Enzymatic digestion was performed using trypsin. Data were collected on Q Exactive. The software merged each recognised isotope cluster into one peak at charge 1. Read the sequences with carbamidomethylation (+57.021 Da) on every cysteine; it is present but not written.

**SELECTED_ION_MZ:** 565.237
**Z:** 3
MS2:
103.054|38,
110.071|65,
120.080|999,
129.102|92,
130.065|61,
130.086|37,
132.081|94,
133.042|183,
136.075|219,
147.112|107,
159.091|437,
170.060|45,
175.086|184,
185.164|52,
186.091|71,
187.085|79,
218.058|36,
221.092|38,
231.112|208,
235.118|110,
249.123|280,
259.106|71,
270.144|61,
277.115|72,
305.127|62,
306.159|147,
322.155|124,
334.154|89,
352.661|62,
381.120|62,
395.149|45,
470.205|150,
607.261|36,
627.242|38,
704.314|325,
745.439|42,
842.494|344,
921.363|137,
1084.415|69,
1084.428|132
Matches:
#1 EFFWYGCPHCYK (prob. 0.99)
Calculated monoisotopic mass: 1692.6854 Da; Share of listed intensity explained: 72%; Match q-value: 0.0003
Peak labels: 110.071 imm H, 120.080 imm F, 129.102 y1-H2O, 130.086 y1-NH3, 133.042 imm C(cam), 136.075 imm Y, 147.112 y1, 159.091 imm W, 218.058 internal-GC, 221.092 internal-YG, 235.118 internal-PH, 249.123 a2, 259.106 b2-H2O, 277.115 b2, 306.159 internal-FW-CO, 334.154 internal-FW, 352.661 y5^2, 381.120 internal-YGC, 395.149 internal-CPH, 470.205 y3, 607.261 y4, 627.242 y9-NH3^2, 704.314 y5, 921.363 y7, 1084.428 y8